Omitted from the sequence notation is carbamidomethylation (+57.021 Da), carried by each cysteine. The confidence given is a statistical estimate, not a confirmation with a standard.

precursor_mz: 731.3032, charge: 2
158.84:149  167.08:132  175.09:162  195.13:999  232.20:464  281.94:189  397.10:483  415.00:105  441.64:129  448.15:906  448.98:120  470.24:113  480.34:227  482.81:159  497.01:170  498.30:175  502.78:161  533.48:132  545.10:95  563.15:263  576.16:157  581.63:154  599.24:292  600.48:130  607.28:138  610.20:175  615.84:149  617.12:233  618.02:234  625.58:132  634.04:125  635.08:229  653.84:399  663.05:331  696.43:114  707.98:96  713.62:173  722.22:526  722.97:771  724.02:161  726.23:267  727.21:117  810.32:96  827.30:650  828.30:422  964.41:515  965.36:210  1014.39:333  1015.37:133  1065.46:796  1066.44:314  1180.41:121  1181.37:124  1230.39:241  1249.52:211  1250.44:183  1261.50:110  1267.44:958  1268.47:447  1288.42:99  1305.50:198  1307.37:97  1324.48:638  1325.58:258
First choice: HGSDTHTYDSEGR
How sure: confident, 99%
Mods: none
Matched intensity: 68%
Backbone bonds with an ion: 11 of 12
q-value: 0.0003
Protein's organism: Solanum lycopersicum
Measured neutral mass: 1460.592 Da
Residues whose order the peaks leave open: S10-E11
Explained peaks:
  167.08 a(2)
  175.09 y(1)
  195.13 b(2)
  232.20 y(2)
  281.94 b(3)
  397.10 b(4)
  448.15 y(4)
  448.98 y(4) 13C
  470.24 a(5)
  482.81 y(8)(2+)
  533.48 y(9)(2+)
  563.15 y(5)
  615.84 b(11)(2+)
  617.12 b(6)-H2O
  663.05 y(12)(2+)
  722.22 p-H2O(2+)
  726.23 y(6)
  727.21 y(6) 13C
  810.32 y(7)-NH3
  827.30 y(7)
  828.30 y(7) 13C
  964.41 y(8)
  965.36 y(8) 13C
  1014.39 b(9)
  1015.37 b(9) 13C
  1065.46 y(9)
  1066.44 y(9) 13C
  1180.41 y(10)
  1230.39 b(11)
  1267.44 y(11)
  1268.47 y(11) 13C
  1324.48 y(12)
  1325.58 y(12) 13C

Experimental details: Taxon: Solanum lycopersicum. The sample: strain: Micro-Tom; material: fruit plastoglobules. The protease used was trypsin. These spectra were measured on Orbitrap Exploris 480. Expect fragment mass errors of up to 0.5 m/z.